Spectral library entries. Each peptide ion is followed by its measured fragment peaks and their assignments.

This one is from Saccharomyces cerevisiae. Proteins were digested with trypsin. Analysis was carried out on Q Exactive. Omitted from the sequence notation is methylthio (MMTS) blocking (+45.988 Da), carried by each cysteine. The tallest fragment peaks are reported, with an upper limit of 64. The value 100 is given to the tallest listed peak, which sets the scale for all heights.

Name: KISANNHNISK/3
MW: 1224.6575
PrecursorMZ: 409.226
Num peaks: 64
85.085 10
86.097 53 immonium L/I
87.056 10 immonium N
101.108 6 a1
102.055 5
110.072 24 immonium H
129.102 100 y1-H2O
130.086 22 y1-NH3
131.082 12 int. SA-CO
147.113 23 y1
159.076 8 int. SA
173.128 8 int. IS-CO
175.119 18
197.165 21
200.139 3 int. NI-CO
201.123 6 int. IS
216.134 6 y2-H2O
225.160 5 b2-NH3
228.135 2 int. NI
234.145 20 y2
242.187 2 b2
252.108 2 int. NH
299.669 3 y5^2+
347.229 2 y3
349.183 6
373.212 3
374.690 2 b7-NH3^2+
392.204 2
403.552 4 precursor-NH3^3+
413.711 5 y7^2+
423.197 2
431.712 8 b8-NH3^2+
432.214 8 b8-NH3^2+ isotope
436.215 17
440.225 13 b8^2+
442.206 5
449.230 5 y8^2+
460.215 15
461.273 10 y4
484.233 10 y9-NH3^2+
490.227 2
492.746 21 y9^2+
524.224 4
540.776 4 y10-NH3^2+
545.304 6
547.250 2
549.289 3 y10^2+
565.259 6
573.301 11
577.258 10
598.332 8 y5
634.277 2
638.263 7
642.321 3
652.292 10
712.367 4 y6
723.357 2
734.324 5
751.346 11
826.409 7 y7
838.383 5
897.461 4 y8
933.449 2
984.480 5 y9
ID confidence: high, 99%

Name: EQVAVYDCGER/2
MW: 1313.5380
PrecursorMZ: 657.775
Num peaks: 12
97.478 42
171.111 26 int. VA
240.097 33 b2-H2O
258.107 36 b2
259.478 23
339.164 36 b3-H2O
510.182 39 y4
541.151 26
788.260 94 y6
887.347 38 y7
946.455 87
958.369 100 y8
ID confidence: high, 99%